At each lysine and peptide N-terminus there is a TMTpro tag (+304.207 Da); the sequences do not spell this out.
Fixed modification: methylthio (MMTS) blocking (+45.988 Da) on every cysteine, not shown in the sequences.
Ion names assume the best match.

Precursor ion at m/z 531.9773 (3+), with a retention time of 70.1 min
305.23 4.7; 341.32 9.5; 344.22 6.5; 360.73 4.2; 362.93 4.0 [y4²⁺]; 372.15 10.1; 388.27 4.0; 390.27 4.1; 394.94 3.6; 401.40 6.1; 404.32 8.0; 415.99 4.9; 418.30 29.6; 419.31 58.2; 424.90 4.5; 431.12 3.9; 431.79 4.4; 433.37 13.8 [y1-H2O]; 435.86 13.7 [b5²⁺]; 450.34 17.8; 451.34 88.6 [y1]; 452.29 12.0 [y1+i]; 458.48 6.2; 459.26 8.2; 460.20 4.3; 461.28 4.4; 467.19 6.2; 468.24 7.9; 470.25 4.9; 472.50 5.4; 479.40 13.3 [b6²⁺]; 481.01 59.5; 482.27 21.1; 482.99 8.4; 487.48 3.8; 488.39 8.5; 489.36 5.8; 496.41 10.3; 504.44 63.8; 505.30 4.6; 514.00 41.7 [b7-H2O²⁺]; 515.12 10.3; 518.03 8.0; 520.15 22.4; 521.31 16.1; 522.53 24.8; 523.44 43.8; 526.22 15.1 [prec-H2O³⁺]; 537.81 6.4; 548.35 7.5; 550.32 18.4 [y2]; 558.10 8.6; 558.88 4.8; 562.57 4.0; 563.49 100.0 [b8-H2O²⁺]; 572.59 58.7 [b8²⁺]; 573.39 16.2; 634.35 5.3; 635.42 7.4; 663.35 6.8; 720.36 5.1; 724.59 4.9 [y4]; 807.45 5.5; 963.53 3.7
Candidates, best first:
  MSTFVSSVK, probability 0.90
Elemental formula: C59[13C]14H122N12[15N]4O20S
Theoretical neutral mass: 1592.9093 Da
Precursor error: +0.5 ppm
Taxon: Homo sapiens
Neutral mass: 1592.910 Da
Order taken from the database: M1-V5

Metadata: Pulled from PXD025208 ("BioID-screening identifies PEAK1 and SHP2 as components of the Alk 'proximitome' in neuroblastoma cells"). The sample was prepared from Homo sapiens. Experimental condition: strain: neuroblastoma cell line expressing inducible ALK-BirA*; material: cells; extract: streptavidin pull-down of biotinylated proteins. Proteolytic enzyme: trypsin. Instrument: Orbitrap Fusion Lumos; fragmentation: CID. Expect fragment mass errors of up to 0.5 m/z.